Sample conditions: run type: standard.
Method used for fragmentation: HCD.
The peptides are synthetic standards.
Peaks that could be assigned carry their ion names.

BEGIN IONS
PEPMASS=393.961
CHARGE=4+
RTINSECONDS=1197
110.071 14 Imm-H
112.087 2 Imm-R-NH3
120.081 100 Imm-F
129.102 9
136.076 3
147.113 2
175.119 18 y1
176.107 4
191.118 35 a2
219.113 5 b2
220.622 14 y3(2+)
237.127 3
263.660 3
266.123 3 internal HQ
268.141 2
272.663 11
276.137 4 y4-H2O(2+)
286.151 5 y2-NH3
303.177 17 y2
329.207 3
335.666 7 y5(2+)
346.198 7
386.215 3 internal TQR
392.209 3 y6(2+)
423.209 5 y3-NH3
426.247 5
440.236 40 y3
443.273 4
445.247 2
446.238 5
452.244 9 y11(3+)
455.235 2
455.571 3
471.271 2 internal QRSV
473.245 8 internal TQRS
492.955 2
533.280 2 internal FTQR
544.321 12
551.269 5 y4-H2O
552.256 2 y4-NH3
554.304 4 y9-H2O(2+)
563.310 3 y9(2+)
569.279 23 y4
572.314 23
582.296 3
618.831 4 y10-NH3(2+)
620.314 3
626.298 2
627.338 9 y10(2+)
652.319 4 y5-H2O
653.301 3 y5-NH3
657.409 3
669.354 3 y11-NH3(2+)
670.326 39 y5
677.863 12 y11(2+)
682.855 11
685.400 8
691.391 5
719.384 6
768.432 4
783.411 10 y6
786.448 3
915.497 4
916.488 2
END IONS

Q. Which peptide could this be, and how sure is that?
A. AFTQRSVLTEHQR
Conf.: 99%
Other possibilities: -

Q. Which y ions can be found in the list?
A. y1, y2, y3, y4, y5, y6, y9, y10 and y11.